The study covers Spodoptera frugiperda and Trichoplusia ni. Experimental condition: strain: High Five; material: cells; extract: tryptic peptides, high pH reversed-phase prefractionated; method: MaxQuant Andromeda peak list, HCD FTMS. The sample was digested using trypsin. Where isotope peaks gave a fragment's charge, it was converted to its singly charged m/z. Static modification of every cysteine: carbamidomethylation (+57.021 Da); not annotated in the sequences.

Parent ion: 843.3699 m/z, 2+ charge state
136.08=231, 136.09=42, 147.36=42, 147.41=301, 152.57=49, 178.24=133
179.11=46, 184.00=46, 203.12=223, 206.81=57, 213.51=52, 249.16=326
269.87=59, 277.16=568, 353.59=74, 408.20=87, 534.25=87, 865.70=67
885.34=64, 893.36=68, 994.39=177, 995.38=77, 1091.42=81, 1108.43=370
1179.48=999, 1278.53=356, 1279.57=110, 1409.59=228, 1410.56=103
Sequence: YLMVANTEDDEETR
Confidence in the match: 99%
Mods: none | Error: +0.1 ppm | Source protein: Fanconi anemia group D2 protein (LOC113492902, A0A7E5VDV2) | Position in protein: 541-554 | Species: Trichoplusia ni | Stretches of unproven order: Y1-L2, E8-D10, T13-R14
Fragment matches: 1179.48 (y10), 277.16 (b2), 1108.43 (y9), 1278.53 (y11), 249.16 (a2), 136.08 (immonium Y), 1409.59 (y12), 994.39 (y8), 1410.56 (b12), 408.20 (b3), 534.25 (y4), 1091.42 (y9-NH3), 893.36 (y7)